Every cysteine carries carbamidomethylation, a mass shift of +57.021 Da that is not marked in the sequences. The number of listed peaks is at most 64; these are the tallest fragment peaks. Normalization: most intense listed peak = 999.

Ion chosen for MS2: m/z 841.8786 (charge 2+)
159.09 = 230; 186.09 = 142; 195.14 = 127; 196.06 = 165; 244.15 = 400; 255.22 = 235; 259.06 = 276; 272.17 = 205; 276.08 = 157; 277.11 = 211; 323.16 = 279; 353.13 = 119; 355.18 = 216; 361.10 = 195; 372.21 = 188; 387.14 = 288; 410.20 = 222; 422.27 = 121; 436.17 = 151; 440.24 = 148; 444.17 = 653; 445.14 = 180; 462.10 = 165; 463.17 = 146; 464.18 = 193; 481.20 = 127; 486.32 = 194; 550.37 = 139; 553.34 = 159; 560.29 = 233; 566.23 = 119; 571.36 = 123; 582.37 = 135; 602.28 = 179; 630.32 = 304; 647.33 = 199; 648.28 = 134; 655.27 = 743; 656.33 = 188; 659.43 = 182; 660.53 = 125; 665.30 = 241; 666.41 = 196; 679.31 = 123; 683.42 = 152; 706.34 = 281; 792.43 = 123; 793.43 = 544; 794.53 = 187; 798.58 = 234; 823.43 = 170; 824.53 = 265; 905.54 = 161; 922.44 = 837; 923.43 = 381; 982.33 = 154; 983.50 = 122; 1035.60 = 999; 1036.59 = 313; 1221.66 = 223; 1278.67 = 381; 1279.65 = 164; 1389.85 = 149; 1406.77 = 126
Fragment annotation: 244.15 (y2), 372.21 (y3), 486.32 (y4), 706.34 (y6), 793.43 (y7), 922.44 (y8), 1035.60 (y9), 1221.66 (y10), 1278.67 (y11), 1406.77 (y12), 277.11 (b2), 462.10 (b4), 648.28 (b5), 355.18 (y3-NH3), 259.06 (b2-H2O), 387.14 (b3-H2O), 444.17 (b4-H2O), 630.32 (b5-H2O), 159.09 (imm(W)), 794.53 (y7 isotope), 923.43 (y8 isotope), 1036.59 (y9 isotope), 1279.65 (y11 isotope)
Putative peptide: EM[+15.9949]QGWIESGYNQPK (99%)
Modified residues: oxidation on M2 | Elemental formula: C73H107N19O25S | Precursor error: +1.2 ppm | Matched intensity: 51% | Bond coverage: 10 of 13 | From protein: Complex 1 LYR protein domain-containing protein (Tb10.61.1790, Q388C0) | Species: Trypanosoma brucei | Stretches of unproven order: E1-M2, G9-Y10, P13-K14

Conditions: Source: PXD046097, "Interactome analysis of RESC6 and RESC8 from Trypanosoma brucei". The sample material stems from Trypanosoma brucei. The digest was prepared with trypsin. Precursors were fragmented using HCD; instrument: Orbitrap Fusion Lumos. Fragment masses are of low resolution, good to about 0.5 m/z.